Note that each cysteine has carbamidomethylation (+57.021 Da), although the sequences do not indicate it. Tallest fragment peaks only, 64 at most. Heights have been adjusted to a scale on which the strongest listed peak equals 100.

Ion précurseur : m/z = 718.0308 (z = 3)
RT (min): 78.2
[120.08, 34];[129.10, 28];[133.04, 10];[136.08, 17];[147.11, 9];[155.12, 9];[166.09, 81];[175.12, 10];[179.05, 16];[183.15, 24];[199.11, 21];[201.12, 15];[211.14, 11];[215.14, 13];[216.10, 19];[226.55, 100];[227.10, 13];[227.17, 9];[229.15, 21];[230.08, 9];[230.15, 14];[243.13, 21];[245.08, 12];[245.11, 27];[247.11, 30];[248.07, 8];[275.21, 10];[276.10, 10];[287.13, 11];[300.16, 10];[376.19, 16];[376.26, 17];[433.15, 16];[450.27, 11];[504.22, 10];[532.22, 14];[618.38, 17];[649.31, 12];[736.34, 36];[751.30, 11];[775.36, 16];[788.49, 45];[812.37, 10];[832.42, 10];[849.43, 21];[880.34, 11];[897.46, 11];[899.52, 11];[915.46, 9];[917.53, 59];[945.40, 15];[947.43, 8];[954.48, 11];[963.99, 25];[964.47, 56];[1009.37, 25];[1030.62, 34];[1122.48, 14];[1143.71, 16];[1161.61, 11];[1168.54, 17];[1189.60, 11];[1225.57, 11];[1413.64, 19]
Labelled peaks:
* 917.53 = y8
* 788.49 = y7
* 1030.62 = y9
* 247.11 = b2
* 129.10 = y1-H2O
* 1009.37 = b8
* 376.26 = y3
* 618.38 = y5
* 1143.71 = y10
* 1122.48 = b9
* 899.52 = y8-H2O
* 880.34 = b7
* 751.30 = b6
* 450.27 = y8-H2O++
* 300.16 = int(LEG)
* 275.21 = y2
* 832.42 = y14++
* 147.11 = y1
Peptide matches:
  VM[+15.9949]LEM[+15.9949]DEELLEGIEITKK (confidence 99%)
Modifications: oxidation on M2 and oxidation on M5
Formula: C92H158N20O34S2
Calculated mass: 2151.0691 Da
Precursor error: +0.7 ppm
Share of listed intensity explained: 29%
Backbone bonds with an ion: 12 of 17
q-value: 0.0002
Source protein: Ion-translocating oxidoreductase complex subunit C (rnfC, A0ABX5QUL3)
Species: Fervidobacterium changbaicum
Observed mass: 2151.071 Da
Order not fixed by the main ion series: V1-M2, L3-E4, M5-D6, G12-I13, E14-I15

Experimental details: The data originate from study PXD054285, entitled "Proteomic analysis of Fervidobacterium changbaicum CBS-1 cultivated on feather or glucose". The biological source of the sample is Fervidobacterium changbaicum. Comparative shotgun proteomics of the thermophilic bacterium Fervidobacterium changbaicum CBS-1 grown anaerobically on chicken feather or glucose as sole carbon source. Cellular proteome and exoproteome were analysed to find enzymes involved in feather keratin degradation. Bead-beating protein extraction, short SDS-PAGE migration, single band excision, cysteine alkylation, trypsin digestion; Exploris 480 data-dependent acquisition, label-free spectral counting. Recorded for this sample: strain: CBS-1; genome: CP026721. Digestion: trypsin. Acquired on Orbitrap Exploris 480.